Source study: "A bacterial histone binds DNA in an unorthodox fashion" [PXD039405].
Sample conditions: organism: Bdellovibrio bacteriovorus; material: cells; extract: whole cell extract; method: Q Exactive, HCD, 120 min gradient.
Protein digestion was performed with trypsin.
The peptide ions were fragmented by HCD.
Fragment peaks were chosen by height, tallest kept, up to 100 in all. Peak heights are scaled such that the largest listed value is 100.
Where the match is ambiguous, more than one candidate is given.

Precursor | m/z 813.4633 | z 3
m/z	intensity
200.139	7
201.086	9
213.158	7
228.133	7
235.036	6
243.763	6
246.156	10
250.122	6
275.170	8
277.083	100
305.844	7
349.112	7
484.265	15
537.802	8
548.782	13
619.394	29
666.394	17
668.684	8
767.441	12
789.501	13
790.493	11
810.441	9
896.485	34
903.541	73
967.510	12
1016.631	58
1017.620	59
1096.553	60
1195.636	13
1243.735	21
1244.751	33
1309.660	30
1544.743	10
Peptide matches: {"DRLPALTEAEVNILNGILLFAR": "high"}
Modified residues: none
Precursor error: -0.5 ppm
Share of listed intensity explained: 57%
Cleavages seen: 12 of 21
Organism: Bdellovibrio bacteriovorus
Precursor neutral mass: 2437.368 Da
Residues whose order the peaks leave open: D1-L6, G16-I17, L18-F20, A21-R22
Fragment annotation: 200.139 is internal NI-CO; 201.086 is internal EA; 228.133 is internal NI; 246.156 is y2; 484.265 is b9(2+); 548.782 is b10(2+); 619.394 is y5; 666.394 is b6; 767.441 is b7; 789.501 is y7; 896.485 is b8; 903.541 is y8; 967.510 is b9; 1016.631 is y9; 1096.553 is b10; 1195.636 is b11; 1309.660 is b12